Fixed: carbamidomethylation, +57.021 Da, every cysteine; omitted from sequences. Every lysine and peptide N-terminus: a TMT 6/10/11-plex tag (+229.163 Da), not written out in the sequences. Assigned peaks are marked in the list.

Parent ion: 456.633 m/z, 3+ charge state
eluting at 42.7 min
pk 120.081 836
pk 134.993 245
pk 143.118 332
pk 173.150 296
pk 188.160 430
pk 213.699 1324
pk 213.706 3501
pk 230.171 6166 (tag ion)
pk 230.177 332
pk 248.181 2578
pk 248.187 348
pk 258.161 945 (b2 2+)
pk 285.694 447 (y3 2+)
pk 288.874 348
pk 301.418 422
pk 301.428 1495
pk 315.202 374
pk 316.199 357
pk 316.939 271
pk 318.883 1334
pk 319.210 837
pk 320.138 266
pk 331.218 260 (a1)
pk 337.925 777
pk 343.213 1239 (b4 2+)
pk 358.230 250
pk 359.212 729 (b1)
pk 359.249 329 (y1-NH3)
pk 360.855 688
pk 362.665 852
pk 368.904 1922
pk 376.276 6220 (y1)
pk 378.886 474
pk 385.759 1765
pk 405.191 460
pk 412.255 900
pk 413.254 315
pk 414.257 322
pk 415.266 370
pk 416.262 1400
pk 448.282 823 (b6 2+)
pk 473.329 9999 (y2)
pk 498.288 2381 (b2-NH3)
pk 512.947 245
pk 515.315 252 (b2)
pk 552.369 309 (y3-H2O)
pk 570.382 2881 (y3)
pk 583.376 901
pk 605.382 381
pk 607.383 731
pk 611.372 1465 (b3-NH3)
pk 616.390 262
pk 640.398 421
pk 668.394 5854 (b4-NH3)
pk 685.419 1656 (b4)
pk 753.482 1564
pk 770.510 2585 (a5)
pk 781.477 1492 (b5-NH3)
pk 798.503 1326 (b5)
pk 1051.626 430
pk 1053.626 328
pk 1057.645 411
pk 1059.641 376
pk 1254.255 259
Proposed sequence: ERLGLPPK - 99%
Modifications: only the fixed ones
Chemical formula: C57[13C]8H112N14[15N]2O15
Share of listed intensity explained: 59%
From protein: Eukaryotic translation initiation factor 4E (Eif4e, P63073)
Location: 185-192
Species: Mus musculus
Residues the ladder does not order: L3-G4

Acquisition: Taxon: Mus musculus. Sample details: run type: fraction series; material: hippocampus; time: 12 months of age; extract: RIPA-insoluble fraction (8 M urea, 2% SDS); tmt mix: wild type and N40K transgenic; fraction: 15. The digestion used trypsin. Run on Q Exactive HF, fragmented with HCD.